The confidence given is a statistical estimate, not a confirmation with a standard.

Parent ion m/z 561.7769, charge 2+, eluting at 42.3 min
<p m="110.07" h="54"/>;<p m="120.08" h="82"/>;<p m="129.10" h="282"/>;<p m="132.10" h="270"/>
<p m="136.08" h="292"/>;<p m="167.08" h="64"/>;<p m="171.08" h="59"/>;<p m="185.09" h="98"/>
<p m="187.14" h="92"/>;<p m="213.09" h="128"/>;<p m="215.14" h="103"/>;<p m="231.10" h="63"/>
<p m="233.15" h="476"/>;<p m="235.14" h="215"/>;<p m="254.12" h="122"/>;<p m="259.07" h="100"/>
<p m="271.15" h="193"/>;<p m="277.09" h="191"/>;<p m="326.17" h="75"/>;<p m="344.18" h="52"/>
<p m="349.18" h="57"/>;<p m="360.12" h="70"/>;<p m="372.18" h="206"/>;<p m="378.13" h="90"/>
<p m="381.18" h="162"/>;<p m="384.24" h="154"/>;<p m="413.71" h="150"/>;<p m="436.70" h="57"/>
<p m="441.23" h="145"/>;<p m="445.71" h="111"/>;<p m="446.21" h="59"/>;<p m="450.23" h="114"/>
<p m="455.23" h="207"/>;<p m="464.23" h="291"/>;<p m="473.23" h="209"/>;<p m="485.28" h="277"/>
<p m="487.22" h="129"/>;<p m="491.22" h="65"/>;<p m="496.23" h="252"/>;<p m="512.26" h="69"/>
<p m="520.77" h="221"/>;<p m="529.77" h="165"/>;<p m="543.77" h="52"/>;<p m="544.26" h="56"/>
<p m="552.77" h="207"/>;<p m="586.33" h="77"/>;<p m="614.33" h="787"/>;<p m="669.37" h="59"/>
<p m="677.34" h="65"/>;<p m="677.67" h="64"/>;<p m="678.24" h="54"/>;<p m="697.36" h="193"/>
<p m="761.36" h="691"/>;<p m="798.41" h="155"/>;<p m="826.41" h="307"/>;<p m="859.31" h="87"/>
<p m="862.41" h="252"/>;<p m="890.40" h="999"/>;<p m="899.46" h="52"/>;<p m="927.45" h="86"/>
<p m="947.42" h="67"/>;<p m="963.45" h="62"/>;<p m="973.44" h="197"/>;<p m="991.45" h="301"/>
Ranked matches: {"NRLTEM[Oxidation]ETL": "99%"}
Elemental formula: C45H79N13O18S
Monoisotopic mass: 1121.5387 Da
Error: +0.5 ppm
Intensity explained: 67%
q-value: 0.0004
Protein match: Myosin-9 (MYH9, P35579)
Location: 866-874
Organism: Homo sapiens
Precursor neutral mass: 1121.539 Da
Matched peaks:
132.10: y(1)
213.09: internal-TE-H2O
215.14: y(2)-H2O
231.10: internal-TE
233.15: y(2)
254.12: b(2)-NH3
259.07: internal-EM[Oxidation]-H2O
271.15: b(2)
277.09: internal-EM[Oxidation]
344.18: y(3)-H2O
360.12: internal-TEM[Oxidation]-H2O
372.18: b(6)-H2O^2
378.13: internal-TEM[Oxidation]
381.18: b(6)^2
384.24: b(3)
436.70: b(7)-H2O^2
445.71: b(7)^2
485.28: b(4)
487.22: b(8)-H2O^2
491.22: y(4)-H2O
496.23: b(8)^2
552.77: prec-H2O^2
586.33: a(5)
614.33: b(5)
697.36: b(6)-CH4SO
761.36: b(6)
826.41: b(7)-CH4SO
862.41: a(7)
890.40: b(7)
927.45: b(8)-CH4SO
963.45: a(8)
973.44: b(8)-H2O
991.45: b(8)

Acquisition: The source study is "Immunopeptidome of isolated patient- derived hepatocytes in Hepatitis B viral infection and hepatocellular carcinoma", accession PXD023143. Taxon: Homo sapiens. Sample conditions: extract: HLA-I bound peptides (immunoprecipitation). The workflow contained no protease digestion step. Recorded with HCD fragmentation (instrument: Orbitrap Fusion Lumos).